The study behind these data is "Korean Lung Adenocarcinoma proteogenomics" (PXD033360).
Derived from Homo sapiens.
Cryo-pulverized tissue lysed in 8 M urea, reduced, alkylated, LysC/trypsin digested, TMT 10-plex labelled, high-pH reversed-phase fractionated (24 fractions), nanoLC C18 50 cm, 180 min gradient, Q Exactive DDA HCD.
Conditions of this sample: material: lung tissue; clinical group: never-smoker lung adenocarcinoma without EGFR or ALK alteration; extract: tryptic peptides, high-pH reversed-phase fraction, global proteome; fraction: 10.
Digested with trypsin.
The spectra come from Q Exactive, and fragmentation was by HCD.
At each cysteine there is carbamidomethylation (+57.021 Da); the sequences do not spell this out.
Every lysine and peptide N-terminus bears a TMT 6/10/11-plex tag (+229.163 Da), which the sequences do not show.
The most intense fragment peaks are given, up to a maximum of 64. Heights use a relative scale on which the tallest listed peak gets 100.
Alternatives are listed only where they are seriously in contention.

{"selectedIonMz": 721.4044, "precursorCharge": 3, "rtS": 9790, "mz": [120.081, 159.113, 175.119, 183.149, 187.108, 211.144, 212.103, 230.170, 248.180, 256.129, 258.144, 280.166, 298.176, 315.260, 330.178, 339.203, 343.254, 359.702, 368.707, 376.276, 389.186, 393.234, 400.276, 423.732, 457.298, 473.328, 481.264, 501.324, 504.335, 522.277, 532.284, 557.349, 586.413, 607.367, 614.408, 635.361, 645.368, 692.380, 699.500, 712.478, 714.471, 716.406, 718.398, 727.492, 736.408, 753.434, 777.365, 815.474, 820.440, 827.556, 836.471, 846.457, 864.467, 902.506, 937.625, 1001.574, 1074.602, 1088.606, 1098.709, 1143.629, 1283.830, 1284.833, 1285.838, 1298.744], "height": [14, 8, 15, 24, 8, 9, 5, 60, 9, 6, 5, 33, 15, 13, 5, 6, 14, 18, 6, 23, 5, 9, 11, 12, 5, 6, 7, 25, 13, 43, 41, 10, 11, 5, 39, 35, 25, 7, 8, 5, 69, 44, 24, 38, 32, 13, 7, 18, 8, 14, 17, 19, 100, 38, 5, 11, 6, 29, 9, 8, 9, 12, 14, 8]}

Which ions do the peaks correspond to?
175.119 [y1], 532.284 [y5], 645.368 [y6], 716.406 [y7], 815.474 [y8], 902.506 [y9], 1001.574 [y10], 1088.606 [y11], 1298.744 [y13], 393.234 [b1], 522.277 [b2], 635.361 [b3], 736.408 [b4], 864.467 [b5], 1074.602 [b7], 330.178 [y3-NH3], 718.398 [b4-H2O], 846.457 [b5-H2O], 1143.629 [b8-H2O], 607.367 [a3], 836.471 [a5], 159.113 [SV-CO internal], 183.149 [PL-CO internal], 187.108 [SV internal], 211.144 [PL internal], 258.144 [SVA internal], 280.166 [PLS-H2O internal], 298.176 [PLS internal], 339.203 [QPL internal], 230.170 [intact tag]

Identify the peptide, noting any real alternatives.
1. YELTQPLSVSVALGQTAR | 0.99

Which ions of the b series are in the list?
b1, b2, b3, b4, b5 and b7.